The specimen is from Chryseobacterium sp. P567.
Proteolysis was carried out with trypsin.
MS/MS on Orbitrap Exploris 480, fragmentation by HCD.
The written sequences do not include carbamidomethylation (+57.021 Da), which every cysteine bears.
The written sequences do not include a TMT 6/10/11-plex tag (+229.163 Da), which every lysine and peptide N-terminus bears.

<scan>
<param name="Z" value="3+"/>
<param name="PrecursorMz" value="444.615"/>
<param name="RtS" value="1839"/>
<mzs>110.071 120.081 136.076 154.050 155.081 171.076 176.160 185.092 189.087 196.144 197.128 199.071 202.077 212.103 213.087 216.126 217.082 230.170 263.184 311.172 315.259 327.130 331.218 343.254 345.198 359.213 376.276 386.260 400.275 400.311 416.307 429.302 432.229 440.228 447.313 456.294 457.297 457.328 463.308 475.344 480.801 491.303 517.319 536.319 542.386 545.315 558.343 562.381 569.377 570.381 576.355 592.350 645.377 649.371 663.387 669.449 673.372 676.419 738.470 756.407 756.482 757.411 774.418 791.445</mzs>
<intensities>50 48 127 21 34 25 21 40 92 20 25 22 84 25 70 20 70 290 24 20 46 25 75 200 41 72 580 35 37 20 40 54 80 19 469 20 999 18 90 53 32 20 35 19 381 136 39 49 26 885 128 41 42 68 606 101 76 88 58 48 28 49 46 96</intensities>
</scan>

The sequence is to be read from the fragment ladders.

The neutral mass calculated from the precursor m/z 444.615 and charge 3+ is 1330.823 Da.

y series, read from the C-terminus, beginning at water plus a proton (19.018):
y1 376.276: +357.258 = K(+229.16)
y2 447.313: +71.037 = A
y3 576.355: +129.042 = E
y4 663.387: +87.032 = S
The whole peptide (MH+) lies 668.44 above the last y ion, matching an open gap

b ions, from the N-terminus, starting at a proton (1.007):
b1 343.254: +342.247 = L/I with the terminal +229.16
b2 457.297: +114.043 = N
b3 570.381: +113.084 = L/I
b4 669.449: +99.068 = V
b5 756.482: +87.033 = S
Last b -> MH+ - H2O (whole peptide): 557.34 = an open gap

Record: peptide LNIVSEAK, matched; mass 1330.823 Da, calculated. The masses do not tell L from I, so that choice is not read from the ladders.

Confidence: high, 99%
Annotated peaks: 189.087 is internal SE-CO, 199.071 is internal SE-H2O, 217.082 is internal SE, 230.170 is intact tag, 315.259 is a1, 343.254 is b1, 376.276 is y1, 429.302 is a2, 447.313 is y2, 457.297 is b2, 542.386 is a3, 558.343 is y3-H2O, 570.381 is b3, 576.355 is y3, 645.377 is y4-H2O, 663.387 is y4, 669.449 is b4, 738.470 is b5-H2O, 756.482 is b5